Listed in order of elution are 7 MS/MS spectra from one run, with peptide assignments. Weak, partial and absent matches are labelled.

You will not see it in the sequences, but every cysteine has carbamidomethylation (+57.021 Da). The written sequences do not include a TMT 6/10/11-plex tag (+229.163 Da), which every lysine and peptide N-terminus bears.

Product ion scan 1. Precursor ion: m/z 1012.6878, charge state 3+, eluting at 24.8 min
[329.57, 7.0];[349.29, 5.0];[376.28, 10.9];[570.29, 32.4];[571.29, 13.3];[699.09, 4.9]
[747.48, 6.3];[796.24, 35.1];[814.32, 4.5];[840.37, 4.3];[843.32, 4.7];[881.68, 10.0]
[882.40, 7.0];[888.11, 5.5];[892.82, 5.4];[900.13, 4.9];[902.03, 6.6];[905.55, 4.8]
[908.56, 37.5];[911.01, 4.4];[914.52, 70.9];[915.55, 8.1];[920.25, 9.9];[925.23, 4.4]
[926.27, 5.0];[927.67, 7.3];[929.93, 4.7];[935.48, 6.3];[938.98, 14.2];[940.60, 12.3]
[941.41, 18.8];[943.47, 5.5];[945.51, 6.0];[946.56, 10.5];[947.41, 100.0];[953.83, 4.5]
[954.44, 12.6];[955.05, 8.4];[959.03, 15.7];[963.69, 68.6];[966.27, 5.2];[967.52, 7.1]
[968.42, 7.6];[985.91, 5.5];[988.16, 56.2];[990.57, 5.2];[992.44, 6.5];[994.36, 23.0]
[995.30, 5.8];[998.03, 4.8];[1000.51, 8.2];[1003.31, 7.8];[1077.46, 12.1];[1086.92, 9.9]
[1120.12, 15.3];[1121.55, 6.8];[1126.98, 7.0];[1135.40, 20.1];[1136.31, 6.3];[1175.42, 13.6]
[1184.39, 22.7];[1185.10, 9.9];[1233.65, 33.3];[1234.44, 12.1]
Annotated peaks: none
Best candidate: unknown

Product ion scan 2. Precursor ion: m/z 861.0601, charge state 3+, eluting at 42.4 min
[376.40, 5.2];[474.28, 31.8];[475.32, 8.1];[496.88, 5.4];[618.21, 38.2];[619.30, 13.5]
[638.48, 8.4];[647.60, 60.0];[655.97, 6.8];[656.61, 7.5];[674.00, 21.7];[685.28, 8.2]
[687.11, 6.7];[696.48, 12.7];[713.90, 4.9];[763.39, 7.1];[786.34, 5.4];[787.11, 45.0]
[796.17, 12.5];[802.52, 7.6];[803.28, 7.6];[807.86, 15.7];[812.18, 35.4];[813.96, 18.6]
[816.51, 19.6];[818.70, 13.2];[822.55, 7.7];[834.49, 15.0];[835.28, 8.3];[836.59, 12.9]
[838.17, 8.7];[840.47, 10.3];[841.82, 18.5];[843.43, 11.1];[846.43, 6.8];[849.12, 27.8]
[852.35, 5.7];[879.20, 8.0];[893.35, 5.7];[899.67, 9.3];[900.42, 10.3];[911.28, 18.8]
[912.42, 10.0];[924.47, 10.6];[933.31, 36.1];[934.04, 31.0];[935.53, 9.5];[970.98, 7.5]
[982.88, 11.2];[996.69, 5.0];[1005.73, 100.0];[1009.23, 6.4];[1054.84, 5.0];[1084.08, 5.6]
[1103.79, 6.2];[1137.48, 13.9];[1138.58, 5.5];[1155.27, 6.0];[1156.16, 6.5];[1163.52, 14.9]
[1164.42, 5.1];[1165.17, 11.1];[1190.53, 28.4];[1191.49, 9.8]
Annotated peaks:
y4	474.28
y9	1009.23
y12++ +RPE	696.48
y18++	982.88
b6	879.20
b9 +PVD	1190.53
b10++ +R	674.00
b12++ +PE	787.11
b14++ +PE	900.42
b15++ +A	935.53
b16++ +A	970.98
y7-H3PO4	685.28
y11-H3PO4	1137.48
y12-H3PO4++	647.60
y16-H3PO4++	846.43
y18-H3PO4++	933.31
y20-H3PO4++	1084.08
b17-H3PO4++	1005.73
b20-H3PO4++	1155.27
b3 or y11++	618.21
b9 isotope	1191.49
Best candidate: SWDSSSPVDRPEPEAAS(ph)PTTR
Posterior probability: 0.99
PTMs: phosphorylation on S17 | Protein match: Zinc finger C3HC-type protein 1 (ZC3HC1, Q86WB0) | Residues whose order the peaks leave open: S1-D3, P7-D9, P11-E12, P13-E14, P18-R21

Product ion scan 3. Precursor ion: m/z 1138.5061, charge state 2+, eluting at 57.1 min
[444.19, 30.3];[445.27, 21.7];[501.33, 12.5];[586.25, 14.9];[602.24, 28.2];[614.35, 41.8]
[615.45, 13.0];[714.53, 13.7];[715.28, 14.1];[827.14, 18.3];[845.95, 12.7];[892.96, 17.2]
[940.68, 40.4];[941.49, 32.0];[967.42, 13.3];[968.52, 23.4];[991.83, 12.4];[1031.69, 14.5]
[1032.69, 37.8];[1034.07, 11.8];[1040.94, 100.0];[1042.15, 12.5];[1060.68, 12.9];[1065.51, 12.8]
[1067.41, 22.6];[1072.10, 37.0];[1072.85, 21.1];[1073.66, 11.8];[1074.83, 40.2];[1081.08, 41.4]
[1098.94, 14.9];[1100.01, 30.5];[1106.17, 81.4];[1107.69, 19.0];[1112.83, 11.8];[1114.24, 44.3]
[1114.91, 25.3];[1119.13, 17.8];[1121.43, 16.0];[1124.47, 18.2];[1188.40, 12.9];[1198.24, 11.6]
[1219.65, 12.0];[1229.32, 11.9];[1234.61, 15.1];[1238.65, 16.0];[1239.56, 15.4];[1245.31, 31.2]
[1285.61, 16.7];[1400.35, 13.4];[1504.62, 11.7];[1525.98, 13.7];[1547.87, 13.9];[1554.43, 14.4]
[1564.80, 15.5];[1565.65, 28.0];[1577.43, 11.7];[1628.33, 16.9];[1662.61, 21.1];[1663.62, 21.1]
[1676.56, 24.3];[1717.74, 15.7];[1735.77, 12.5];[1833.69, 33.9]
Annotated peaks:
y6	967.42
y11	1565.65
y12 +P	1662.61
b2 +VD	444.19
b3 +G	501.33
b4 +I	614.35
b7 +PND	940.68
b8 +S(ph)	1107.69
y7-NH3	1065.51
y9-H3PO4	1238.65
y12-H3PO4	1564.80
a4	586.25
b4 isotope	615.45
y9-H3PO4 isotope	1239.56
y12 isotope	1663.62
Best candidate: VDGIPNDS(ph)SDSEMEDK
Posterior probability: 0.50
Close rivals: VDGIPNDSS(ph)DSEMEDK - 0.35; VDGIPNDSSDS(ph)EMEDK - 0.15
Too few site-determining ions to place the modification firmly.
Protein match: 3'-5' RNA helicase YTHDC2 (YTHDC2, Q9H6S0)

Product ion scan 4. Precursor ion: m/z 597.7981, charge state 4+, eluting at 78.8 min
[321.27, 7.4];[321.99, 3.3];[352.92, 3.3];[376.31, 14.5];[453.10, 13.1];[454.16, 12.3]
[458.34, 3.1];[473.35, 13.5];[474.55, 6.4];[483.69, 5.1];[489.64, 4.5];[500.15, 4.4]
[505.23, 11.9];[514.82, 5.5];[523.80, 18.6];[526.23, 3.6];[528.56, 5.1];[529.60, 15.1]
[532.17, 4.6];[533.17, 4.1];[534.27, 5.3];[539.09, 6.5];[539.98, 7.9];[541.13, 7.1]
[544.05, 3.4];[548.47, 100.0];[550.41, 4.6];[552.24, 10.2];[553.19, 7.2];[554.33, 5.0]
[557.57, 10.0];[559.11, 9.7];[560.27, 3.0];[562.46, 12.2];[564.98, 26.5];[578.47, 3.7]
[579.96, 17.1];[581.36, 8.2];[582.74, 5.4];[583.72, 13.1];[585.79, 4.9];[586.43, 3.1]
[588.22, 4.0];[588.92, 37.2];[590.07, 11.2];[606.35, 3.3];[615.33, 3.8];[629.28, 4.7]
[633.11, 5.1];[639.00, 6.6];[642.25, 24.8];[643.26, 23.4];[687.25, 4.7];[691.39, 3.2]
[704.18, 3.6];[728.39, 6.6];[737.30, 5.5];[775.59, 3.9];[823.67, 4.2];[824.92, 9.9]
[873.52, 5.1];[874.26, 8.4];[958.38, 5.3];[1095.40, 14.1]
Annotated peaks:
y1 +K	376.31
y2 +E	505.23
y6++	473.35
b4-H3PO4	691.39
Best candidate: QYTS(ph)PEEIDAQLQAEK
Posterior probability: 0.80
Close rivals: QYT(ph)SPEEIDAQLQAEK - 0.10
Too few site-determining ions to place the modification firmly.
Protein match: 28 kDa heat- and acid-stable phosphoprotein (PDAP1, Q13442)

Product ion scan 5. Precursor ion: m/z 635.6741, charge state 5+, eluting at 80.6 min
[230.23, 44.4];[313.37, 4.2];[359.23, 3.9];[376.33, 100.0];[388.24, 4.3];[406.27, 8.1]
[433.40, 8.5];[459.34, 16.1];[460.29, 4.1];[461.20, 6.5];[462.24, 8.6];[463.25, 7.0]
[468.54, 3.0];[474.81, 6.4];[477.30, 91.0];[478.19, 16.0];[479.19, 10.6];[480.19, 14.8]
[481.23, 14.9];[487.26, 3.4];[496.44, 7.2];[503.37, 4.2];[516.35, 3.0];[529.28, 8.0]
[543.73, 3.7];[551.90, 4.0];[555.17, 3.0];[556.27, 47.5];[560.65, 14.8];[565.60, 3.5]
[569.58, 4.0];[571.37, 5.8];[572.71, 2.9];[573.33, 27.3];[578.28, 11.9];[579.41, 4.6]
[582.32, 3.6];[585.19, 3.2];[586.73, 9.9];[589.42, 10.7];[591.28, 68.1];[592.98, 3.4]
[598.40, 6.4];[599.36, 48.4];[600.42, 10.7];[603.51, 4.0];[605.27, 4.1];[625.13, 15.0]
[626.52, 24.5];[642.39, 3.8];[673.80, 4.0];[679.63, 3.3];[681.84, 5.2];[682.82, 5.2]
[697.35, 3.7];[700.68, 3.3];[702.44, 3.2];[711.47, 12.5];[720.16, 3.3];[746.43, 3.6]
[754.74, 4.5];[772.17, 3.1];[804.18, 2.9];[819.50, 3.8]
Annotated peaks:
y1 +K	376.33
y2 +T	477.30
y3 +T	578.28
b3 +ALD	529.28
b4 +I	642.39
y2-H2O	459.34
b5-H3PO4 or y12-H2O++	711.47
y2 isotope	478.19
y3 isotope	579.41
Best candidate: ALDIS(ph)LS(ph)SGEEDEGDEEDSTAGTTK
Posterior probability: 0.40
Close rivals: ALDIS(ph)LSS(ph)GEEDEGDEEDSTAGTTK - 0.30; ALDISLS(ph)S(ph)GEEDEGDEEDSTAGTTK - 0.15
Too few site-determining ions to place the modification firmly.
Protein match: pre-rRNA 2'-O-ribose RNA methyltransferase FTSJ3 (FTSJ3, Q8IY81)

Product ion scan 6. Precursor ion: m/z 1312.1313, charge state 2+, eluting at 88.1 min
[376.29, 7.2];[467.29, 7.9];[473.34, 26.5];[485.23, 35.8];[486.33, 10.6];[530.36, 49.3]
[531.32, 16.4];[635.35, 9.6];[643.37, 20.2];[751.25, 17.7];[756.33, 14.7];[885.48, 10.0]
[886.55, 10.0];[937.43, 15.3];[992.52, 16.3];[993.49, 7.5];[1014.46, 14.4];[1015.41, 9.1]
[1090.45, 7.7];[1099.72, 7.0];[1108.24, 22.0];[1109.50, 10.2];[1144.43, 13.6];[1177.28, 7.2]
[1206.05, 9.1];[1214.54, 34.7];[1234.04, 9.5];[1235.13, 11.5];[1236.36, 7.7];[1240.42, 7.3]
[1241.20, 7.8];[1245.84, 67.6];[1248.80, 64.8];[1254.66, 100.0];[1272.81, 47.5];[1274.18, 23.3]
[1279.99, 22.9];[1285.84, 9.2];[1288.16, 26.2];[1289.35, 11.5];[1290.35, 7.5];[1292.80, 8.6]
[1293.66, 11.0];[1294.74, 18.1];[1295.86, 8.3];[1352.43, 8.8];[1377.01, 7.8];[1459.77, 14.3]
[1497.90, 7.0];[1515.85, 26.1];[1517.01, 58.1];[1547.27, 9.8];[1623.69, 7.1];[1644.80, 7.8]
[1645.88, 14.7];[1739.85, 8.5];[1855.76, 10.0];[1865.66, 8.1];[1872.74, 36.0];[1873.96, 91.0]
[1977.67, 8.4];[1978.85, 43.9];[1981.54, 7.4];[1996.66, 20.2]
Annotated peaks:
y1 +K	376.29
y2 +P	473.34
y3 +G	530.36
y4 +L	643.37
y5 +L	756.33
y6 +E	885.48
y7 +E	1014.46
y9 +EE	1272.81
y12 +GGE	1515.85
y13 +E	1644.80
y15 +PM	1872.74
y15++	937.43
b5	751.25
b8 +PME	1108.24
y9-H2O	1254.66
y12-H2O	1497.90
y15-NH3	1855.76
b3-H3PO4	485.23
b8-H2O	1090.45
b3-H3PO4 isotope	486.33
y3 isotope	531.32
y7 isotope	1015.41
Best candidate: VSS(ph)PAPMEGGEEEEELLGPK
Posterior probability: 0.80
Close rivals: VS(ph)SPAPMEGGEEEEELLGPK - 0.20
Too few site-determining ions to place the modification firmly.
Protein match: AT-rich interactive domain-containing protein 1A (ARID1A, O14497)

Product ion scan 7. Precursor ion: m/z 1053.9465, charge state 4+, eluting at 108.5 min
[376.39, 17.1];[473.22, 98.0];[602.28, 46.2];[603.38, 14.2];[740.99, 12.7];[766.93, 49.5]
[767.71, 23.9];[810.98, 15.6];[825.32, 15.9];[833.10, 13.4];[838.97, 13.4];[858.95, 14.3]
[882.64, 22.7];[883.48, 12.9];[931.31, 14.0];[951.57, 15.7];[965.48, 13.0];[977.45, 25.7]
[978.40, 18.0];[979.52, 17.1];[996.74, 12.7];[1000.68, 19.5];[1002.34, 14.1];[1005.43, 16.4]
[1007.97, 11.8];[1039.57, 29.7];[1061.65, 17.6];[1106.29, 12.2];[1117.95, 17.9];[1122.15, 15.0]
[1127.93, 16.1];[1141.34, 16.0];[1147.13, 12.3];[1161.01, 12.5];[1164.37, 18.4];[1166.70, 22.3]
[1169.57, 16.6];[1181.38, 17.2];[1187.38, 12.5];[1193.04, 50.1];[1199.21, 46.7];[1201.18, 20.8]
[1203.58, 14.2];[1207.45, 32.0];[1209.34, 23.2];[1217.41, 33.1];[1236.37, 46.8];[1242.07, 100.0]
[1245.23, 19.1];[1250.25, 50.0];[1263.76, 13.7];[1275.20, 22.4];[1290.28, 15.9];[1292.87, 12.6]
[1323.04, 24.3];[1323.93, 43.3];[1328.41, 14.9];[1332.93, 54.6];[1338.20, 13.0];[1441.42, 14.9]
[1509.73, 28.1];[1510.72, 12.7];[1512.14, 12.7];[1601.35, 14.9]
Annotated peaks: none
Best candidate: unknown

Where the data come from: Sample from Homo sapiens. Experimental condition: strain: HEK293T; material: cells; extract: phosphopeptide enrichment (Fe-NTA); fraction: 3. Protease used: trypsin. MS/MS on Orbitrap Fusion Lumos, fragmentation by CID. MS2 resolution: low (0.5 m/z tolerance).